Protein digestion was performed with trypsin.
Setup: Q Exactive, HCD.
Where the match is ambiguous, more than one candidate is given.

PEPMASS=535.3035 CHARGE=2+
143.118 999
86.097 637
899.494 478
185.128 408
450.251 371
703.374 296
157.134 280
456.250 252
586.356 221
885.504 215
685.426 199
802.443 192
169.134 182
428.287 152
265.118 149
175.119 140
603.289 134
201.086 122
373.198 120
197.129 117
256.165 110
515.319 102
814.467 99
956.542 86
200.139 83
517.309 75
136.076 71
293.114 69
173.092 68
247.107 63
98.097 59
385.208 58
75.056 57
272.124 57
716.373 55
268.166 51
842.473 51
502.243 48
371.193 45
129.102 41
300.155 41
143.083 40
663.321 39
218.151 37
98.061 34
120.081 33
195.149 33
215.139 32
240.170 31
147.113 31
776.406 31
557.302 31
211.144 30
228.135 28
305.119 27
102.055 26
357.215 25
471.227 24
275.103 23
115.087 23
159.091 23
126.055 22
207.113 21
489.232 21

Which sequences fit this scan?
  [+57.0215]-IPVGEATLGR - 90%

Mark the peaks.
y1 = 175.12, y5 = 517.31, y7 = 703.37, y8 = 802.44, y9 = 899.49, y9²⁺ = 450.25, b2 = 268.17, a1 = 143.12, a2 = 240.17, internal-PV-CO = 169.13, internal-AT = 173.09, internal-PV = 197.13, internal-EA = 201.09, internal-TL = 215.14, imm. L/I = 86.10, imm. E = 102.06

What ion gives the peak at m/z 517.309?
The ion observed at m/z 517.309 is y5. It represents the last 5 residues (ATLGR), charge 1+.

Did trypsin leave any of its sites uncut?
Zero missed sites.

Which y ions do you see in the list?
y1, y5, y7, y8 and y9.

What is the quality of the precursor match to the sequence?
Taking 535.3037 as the calculated m/z, the error equals -0.3 ppm.